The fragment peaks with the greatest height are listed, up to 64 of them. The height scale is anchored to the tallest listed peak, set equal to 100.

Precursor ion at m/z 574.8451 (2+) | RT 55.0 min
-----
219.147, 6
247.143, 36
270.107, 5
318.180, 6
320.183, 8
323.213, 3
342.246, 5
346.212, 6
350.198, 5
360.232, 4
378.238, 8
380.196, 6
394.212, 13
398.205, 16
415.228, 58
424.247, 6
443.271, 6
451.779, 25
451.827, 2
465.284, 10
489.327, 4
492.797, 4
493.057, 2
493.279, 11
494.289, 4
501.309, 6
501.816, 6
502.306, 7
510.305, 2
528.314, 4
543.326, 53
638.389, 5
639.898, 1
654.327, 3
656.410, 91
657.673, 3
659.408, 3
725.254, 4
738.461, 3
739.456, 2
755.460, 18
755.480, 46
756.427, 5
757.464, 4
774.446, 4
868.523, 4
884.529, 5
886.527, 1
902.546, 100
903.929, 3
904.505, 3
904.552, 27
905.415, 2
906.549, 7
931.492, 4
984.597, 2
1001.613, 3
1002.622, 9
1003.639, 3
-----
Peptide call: FVFVLKPGNK - 0.99
Chemical formula: C57H89N13O12
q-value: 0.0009
Precursor neutral mass: 1147.676 Da
Fragment ions: 318.180 (y3) | 415.228 (y4) | 543.326 (y5) | 656.410 (y6) | 755.480 (y7) | 378.238 (y7^2+) | 902.546 (y8) | 451.779 (y8^2+) | 1001.613 (y9) | 501.309 (y9^2+) | 247.143 (b2) | 394.212 (b3) | 493.279 (b4) | 398.205 (y4-NH3) | 738.461 (y7-NH3) | 443.271 (y8-NH3^2+) | 984.597 (y9-NH3) | 492.797 (y9-NH3^2+) | 219.147 (a2) | 465.284 (a4) | 346.212 (int VFV)

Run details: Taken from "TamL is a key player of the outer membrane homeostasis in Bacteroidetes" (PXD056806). Species: Flavobacterium johnsoniae. Recorded for this sample: medium: CYE medium. Protease: trypsin. Instrument: timsTOF Pro.